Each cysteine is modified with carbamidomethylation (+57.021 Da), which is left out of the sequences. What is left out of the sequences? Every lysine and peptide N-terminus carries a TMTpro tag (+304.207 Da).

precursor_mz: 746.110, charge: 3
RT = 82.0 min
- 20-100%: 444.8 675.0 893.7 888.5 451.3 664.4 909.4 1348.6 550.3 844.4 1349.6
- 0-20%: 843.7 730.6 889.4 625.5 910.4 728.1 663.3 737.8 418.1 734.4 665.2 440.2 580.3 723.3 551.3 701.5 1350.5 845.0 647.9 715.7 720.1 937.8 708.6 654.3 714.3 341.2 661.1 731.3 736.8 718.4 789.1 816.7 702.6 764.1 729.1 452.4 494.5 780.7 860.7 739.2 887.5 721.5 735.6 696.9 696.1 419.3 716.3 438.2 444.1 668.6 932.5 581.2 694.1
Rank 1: LNYTLPQDVPQLVK
Reliability: very high
PTMs: only the fixed ones
Calculated mass: 2235.3124 Da
Bonds covered: 8 of 13
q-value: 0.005
From protein: Nebulin-related-anchoring protein (NRAP, Q86VF7)
Assignments:
| m/z | ion |
|---|---|
| 418.1 | b1 |
| 419.3 | b1 isotope |
| 444.8 | y5++ |
| 451.3 | y1 |
| 452.4 | y1 isotope |
| 550.3 | y2 |
| 551.3 | y2 isotope |
| 625.5 | b8++ |
| 663.3 | y3 |
| 664.4 | y9++ |
| 675.0 | b9++ |
| 714.3 | b10-H2O++ |
| 723.3 | b10++ |
| 843.7 | b12++ or y12-H2O++ |
| 888.5 | y5 |
| 889.4 | y5 isotope |
| 893.7 | b13++ |
| 909.4 | b5 |
| 910.4 | b5 isotope |
| 1348.6 | b9 |
| 1349.6 | b9 isotope |

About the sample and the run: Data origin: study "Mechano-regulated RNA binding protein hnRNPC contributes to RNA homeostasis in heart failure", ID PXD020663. Taxon: Homo sapiens. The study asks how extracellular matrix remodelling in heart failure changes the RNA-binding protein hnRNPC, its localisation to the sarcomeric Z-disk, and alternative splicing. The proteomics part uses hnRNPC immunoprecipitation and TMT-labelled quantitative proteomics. The protease used was trypsin. The fragmentation method was CID, and the measurements were made on Orbitrap Fusion Lumos. Fragment m/z values are accurate only to about 0.5.